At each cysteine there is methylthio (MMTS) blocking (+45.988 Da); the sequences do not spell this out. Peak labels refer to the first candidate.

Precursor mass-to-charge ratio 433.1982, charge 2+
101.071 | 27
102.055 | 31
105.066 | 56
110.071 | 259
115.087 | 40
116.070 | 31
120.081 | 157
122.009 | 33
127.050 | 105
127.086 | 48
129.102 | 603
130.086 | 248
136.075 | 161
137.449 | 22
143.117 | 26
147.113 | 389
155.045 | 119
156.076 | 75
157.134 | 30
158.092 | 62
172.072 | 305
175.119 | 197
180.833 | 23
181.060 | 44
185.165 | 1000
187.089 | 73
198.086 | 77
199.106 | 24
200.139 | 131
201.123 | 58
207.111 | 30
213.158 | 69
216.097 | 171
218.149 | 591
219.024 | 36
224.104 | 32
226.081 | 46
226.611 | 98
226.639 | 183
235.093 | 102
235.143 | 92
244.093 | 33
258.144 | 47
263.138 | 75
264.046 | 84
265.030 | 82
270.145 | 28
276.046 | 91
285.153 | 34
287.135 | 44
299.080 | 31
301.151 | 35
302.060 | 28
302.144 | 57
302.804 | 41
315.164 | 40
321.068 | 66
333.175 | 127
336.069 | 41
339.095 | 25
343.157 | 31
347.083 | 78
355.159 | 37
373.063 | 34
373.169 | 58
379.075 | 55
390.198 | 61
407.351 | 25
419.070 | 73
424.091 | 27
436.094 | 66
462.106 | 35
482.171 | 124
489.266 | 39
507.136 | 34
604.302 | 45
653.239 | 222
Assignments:
  147.113 y1 +K
  218.149 y2 +A
  333.175 y3 +D
  482.171 y4 +C
  653.239 y6 +GN
  213.158 b2 +VI
  129.102 y1-H2O
  130.086 y1-NH3
  200.139 y2-H2O
  201.123 y2-NH3
  315.164 y3-H2O
  185.165 a2
  285.153 internal IGN
  321.068 internal GNC
  336.069 internal CDA
  379.075 internal NCD
  436.094 internal GNCD
Assignment: VIGNCDAK (prob. 98%)
Modified residues: only the fixed ones
Error: -1.7 ppm
Cleavages seen: 5 of 7
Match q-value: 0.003
Protein's organism: Homo sapiens
Measured neutral mass: 864.382 Da
Residues whose order the peaks leave open: V1-I2, G3-N4

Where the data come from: Organism: Homo sapiens. The study introduces a peroxisome-targeted 3XHA epitope tag (PEROXO-Tag) and an anti-HA immunoprecipitation workflow for rapid isolation of peroxisomes from HEK293T cells, characterised by proteomics. Recorded for this sample: strain: HEK293T; material: whole-cell lysate; extract: none (whole-cell digest); pool: Control-PEROXO and HA-PEROXO cells combined, high pH fractionated. Proteolysis: trypsin. The instrument used was Q Exactive HF-X.